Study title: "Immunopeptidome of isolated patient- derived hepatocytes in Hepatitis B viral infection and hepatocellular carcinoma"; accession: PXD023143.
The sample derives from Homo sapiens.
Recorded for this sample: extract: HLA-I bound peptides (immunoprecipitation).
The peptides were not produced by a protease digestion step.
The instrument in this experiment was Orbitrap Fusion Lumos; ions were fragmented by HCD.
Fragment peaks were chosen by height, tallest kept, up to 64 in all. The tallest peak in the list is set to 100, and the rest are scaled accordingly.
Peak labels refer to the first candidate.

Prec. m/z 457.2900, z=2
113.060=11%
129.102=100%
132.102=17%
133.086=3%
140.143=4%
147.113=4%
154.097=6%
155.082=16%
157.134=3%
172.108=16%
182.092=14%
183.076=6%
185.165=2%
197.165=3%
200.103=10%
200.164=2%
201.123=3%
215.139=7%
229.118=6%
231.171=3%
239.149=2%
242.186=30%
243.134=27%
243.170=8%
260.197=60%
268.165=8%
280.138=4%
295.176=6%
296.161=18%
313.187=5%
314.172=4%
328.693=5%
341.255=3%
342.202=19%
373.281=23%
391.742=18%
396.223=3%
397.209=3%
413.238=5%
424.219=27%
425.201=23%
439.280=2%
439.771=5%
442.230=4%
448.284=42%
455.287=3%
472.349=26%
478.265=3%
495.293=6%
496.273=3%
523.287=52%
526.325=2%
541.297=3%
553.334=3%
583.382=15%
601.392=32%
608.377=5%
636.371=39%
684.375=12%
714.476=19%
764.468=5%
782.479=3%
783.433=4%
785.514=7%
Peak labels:
m/z 260.20: y2
m/z 523.29: b5-H2O
m/z 448.28: precursor-H2O++
m/z 636.37: b6-H2O
m/z 601.39: y5
m/z 242.19: y2-H2O
m/z 424.22: b4-H2O
m/z 243.13: int(LE)
m/z 472.35: y4
m/z 373.28: y3
m/z 425.20: b4-NH3
m/z 342.20: int(LEV)
m/z 714.48: y6
m/z 391.74: b7++
m/z 296.16: b3-NH3
m/z 132.10: y1
m/z 172.11: a2
m/z 583.38: y5-H2O
m/z 182.09: b2-H2O
m/z 200.10: b2
m/z 243.17: y2-NH3
m/z 785.51: y7
m/z 215.14: int(LE-CO)
m/z 183.08: b2-NH3
m/z 295.18: b3-H2O
m/z 229.12: int(EV)
m/z 764.47: b7-H2O
m/z 313.19: b3
m/z 413.24: int(ALEV)
m/z 442.23: b4
m/z 314.17: int(ALE)
m/z 541.30: b5
m/z 455.29: int(LEVL)
m/z 782.48: b7
m/z 201.12: int(EV-CO)
m/z 341.26: int(VLK)
Interpretation: QALEVLKI
Confidence: high
PTMs: none
Chemical formula: C42H76N10O12
Precursor error: +1.1 ppm
Intensity explained: 73%
From protein: Adenylyltransferase and sulfurtransferase MOCS3 (MOCS3, O95396)
Protein's organism: Homo sapiens
Neutral mass: 912.565 Da
Stretches of unproven order: none